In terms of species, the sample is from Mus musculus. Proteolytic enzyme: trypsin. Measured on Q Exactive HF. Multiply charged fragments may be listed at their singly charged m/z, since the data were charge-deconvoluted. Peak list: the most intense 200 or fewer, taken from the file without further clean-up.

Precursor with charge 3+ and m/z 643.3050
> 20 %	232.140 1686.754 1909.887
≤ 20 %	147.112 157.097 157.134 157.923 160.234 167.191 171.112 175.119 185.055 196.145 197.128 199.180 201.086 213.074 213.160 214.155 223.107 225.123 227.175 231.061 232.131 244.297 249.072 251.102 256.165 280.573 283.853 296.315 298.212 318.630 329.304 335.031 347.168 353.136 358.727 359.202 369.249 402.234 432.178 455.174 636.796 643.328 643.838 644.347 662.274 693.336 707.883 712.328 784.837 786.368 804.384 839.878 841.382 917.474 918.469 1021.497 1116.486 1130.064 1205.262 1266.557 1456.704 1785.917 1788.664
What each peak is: y1 (175.119), a2 (214.155), b2-NH3 (225.123), y2 (232.140), y3 (347.168), b4-NH3 (455.174), y11^2 (636.796), y6 (662.274), y12^2 (693.336), y14^2 (786.368), b15-H2O^2 (839.878), b9-NH3 (1021.497), y10 (1116.486), y13 (1456.704), y15 (1686.754)
Candidate: QLDDAIRPEVEGEEDGR (99%)
Modified residues: none
Calculated monoisotopic mass: 1926.8919 Da
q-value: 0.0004
Taxon: Mus musculus
Precursor neutral mass: 1926.893 Da
Order not shown by the fragments: Q1-L2, P8-E11, G12-E14